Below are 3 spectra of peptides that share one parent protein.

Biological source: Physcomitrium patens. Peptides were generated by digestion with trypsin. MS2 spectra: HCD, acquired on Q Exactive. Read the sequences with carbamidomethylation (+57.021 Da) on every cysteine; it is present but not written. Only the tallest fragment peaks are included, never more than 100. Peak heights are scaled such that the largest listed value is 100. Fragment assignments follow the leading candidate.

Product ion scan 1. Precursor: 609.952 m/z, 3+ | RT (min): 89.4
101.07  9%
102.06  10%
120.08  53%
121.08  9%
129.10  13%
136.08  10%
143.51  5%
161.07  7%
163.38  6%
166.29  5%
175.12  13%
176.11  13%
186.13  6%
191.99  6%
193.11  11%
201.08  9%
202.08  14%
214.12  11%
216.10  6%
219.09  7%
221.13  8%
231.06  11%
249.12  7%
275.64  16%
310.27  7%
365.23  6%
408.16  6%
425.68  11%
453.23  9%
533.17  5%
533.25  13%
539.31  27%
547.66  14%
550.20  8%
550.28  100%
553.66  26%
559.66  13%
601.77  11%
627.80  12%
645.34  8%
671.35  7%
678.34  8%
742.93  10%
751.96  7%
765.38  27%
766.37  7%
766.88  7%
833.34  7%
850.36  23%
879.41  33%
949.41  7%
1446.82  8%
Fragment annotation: 101.07 is immonium Q | 102.06 is immonium E | 120.08 is immonium F | 175.12 is y1 | 186.13 is int(NV-CO) | 202.08 is int(NS) | 214.12 is int(NV) | 216.10 is int(SQ) | 221.13 is a2 | 231.06 is int(DD) | 249.12 is b2 | 275.64 is y4²⁺ | 425.68 is b7²⁺ | 453.23 is y3 | 533.25 is y4-NH3 | 550.28 is y4 | 678.34 is y5 | 765.38 is y6 | 833.34 is b7-NH3 | 850.36 is b7 | 879.41 is y7 | 949.41 is b8
Interpretation: FTKDDENVNSQPFMR
Confidence: 99%
Other candidates: nothing close

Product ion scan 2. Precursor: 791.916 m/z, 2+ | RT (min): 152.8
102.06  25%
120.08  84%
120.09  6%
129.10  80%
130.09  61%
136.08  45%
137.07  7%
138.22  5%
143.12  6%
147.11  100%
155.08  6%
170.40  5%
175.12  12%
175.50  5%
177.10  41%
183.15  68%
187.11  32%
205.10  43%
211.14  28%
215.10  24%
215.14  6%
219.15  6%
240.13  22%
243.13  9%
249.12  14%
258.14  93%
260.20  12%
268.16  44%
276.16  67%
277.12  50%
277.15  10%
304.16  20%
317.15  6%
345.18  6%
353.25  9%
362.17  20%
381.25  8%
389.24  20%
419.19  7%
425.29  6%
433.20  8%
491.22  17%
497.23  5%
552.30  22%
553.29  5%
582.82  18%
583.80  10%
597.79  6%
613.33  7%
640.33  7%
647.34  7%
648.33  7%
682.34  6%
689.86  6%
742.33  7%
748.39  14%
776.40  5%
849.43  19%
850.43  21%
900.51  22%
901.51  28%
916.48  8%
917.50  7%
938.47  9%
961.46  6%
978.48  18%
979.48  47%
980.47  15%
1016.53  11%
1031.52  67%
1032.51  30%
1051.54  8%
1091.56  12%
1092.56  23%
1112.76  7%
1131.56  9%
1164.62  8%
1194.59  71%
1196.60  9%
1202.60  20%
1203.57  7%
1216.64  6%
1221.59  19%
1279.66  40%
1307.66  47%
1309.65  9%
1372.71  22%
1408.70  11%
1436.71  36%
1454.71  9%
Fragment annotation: 102.06 is immonium E | 120.08 is immonium F | 129.10 is y1-H2O | 130.09 is y1-NH3 | 136.08 is immonium Y | 147.11 is y1 | 177.10 is a2 | 187.11 is int(VD-CO) | 205.10 is b2 | 215.10 is int(VD) | 215.14 is int(IE-CO) | 243.13 is int(IE) | 258.14 is y2-H2O | 276.16 is y2 | 277.15 is int(YI) | 304.16 is b3 | 362.17 is int(FVD) | 389.24 is y3 | 419.19 is b4 | 552.30 is y4 | 582.82 is y9²⁺ | 597.79 is b10²⁺ | 640.33 is y10²⁺ | 689.86 is y11²⁺ | 916.48 is b8 | 938.47 is y7 | 1031.52 is b9 | 1051.54 is y8 | 1164.62 is y9 | 1194.59 is b10 | 1279.66 is y10 | 1307.66 is b11 | 1436.71 is b12
Interpretation: GFVDLLRDDYIEK
Confidence: 99%
Other candidates: nothing close

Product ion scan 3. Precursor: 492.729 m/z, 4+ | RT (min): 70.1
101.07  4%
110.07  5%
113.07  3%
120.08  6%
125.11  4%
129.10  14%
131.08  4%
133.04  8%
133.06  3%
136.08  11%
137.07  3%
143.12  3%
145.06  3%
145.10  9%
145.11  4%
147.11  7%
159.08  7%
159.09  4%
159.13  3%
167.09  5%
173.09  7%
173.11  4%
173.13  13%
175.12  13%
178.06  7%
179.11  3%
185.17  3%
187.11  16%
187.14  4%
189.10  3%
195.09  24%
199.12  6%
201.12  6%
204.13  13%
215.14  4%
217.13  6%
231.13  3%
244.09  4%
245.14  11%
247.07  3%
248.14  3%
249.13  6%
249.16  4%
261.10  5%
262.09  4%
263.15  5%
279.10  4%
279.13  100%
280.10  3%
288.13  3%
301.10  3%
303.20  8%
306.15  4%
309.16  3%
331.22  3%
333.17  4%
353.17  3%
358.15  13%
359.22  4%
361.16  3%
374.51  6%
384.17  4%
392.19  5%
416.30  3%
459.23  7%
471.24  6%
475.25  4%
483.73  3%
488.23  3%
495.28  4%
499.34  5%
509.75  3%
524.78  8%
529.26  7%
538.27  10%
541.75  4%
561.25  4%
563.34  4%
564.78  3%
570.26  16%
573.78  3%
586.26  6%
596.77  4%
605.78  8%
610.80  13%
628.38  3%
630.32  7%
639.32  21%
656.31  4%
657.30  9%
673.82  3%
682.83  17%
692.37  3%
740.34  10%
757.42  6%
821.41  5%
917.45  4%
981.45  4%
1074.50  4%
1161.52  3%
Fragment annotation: 110.07 is immonium H | 133.04 is immonium C(cam) | 136.08 is immonium Y | 167.09 is a2 | 175.12 is y1 | 195.09 is b2 | 358.15 is b3 | 416.30 is y3 | 471.24 is b4 | 488.23 is precursor-H2O⁴⁺ | 499.34 is y4-CH4SO | 509.75 is y8-CH4SO²⁺ | 538.27 is y9-CH4SO²⁺ | 541.75 is y8²⁺ | 561.25 is y9-H2O²⁺ | 563.34 is y4 | 570.26 is y9²⁺ | 573.78 is y10-CH4SO²⁺ | 586.26 is b5 | 596.77 is y10-H2O²⁺ | 605.78 is y10²⁺ | 628.38 is y5-CH4SO | 656.31 is y11²⁺ | 657.30 is b6 | 692.37 is y5 | 740.34 is b7-H2O | 757.42 is y6-CH4SO | 821.41 is y6 | 917.45 is y7-CH4SO | 981.45 is y7
Interpretation: GHYLN(deam)ATAGTCEEM(ox)IKR
Confidence: 99%
Other candidates: nothing close

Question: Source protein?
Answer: Ribulose bisphosphate carboxylase large chain (rbcL, P34915).

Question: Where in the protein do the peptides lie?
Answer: FTKDDENVNSQPFMR (199-213), GHYLNATAGTCEEMIKR (237-253), GFVDLLRDDYIEK (344-356).

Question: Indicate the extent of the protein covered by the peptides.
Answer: Together they cover 45 out of 475 residues (9%).